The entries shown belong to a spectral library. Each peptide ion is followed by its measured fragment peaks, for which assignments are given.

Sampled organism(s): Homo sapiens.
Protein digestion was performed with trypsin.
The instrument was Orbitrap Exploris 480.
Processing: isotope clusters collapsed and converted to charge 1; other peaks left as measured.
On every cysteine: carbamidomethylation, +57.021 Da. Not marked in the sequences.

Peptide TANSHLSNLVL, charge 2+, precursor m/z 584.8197
110.071	21	Imm-H
120.081	14	?
128.107	4	?
129.066	4	?
129.102	16	?
130.086	8	?
132.102	19	y1
136.076	26	?
143.118	4	?
145.097	14	a2
147.076	5	?
147.113	15	?
147.358	4	?
157.061	3	?
159.077	3	?
159.092	5	?
166.061	4	?
173.092	10	b2
173.128	29	int LS-CO
175.071	7	?
175.119	8	?
183.114	6	int LS-H2O
183.149	5	?
195.040	10	?
197.128	4	?
201.124	12	int LS
213.087	5	?
214.691	4	?
231.170	19	y2
260.197	5	?
294.204	4	?
377.361	3	?
383.697	4	?
390.687	4	?
394.470	4	?
404.121	10	?
404.191	4	b8-H2O²⁺
404.683	4	b8-NH3²⁺
413.196	10	b8²⁺
430.574	4	?
440.216	4	?
447.227	9	?
455.742	17	?
460.733	8	b9-H2O²⁺
469.737	7	b9²⁺
511.227	8	b5
513.315	7	?
562.845	4	?
571.345	10	?
596.317	5	a6
624.310	20	b6
652.341	4	?
693.332	4	b7-H2O
711.343	18	b7
745.657	4	?
766.375	5	?
797.390	6	a8
807.371	33	b8-H2O
825.385	100	b8
837.427	6	?
910.473	19	a9
920.459	8	b9-H2O
921.451	13	b9-NH3
938.468	98	b9
Estimated confidence: 99%

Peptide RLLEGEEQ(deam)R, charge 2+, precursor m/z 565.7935
112.087	2	Imm-R-NH3
157.108	1	y1-H2O
158.092	2	y1-NH3
175.119	7	y1
225.171	1	?
304.162	7	y2
433.204	1	y3
512.320	2	b4
556.789	2	precursor-H2O²⁺
619.268	2	y5
698.382	4	b6
748.310	1	y6
799.430	3	a7
810.399	1	b7-NH3
827.426	7	b7
861.395	2	y7
928.475	2	a8
956.468	4	b8
974.480	4	y8
1071.532	3	?
1113.556	13	?
1130.581	100	precursor
Estimated confidence: 99%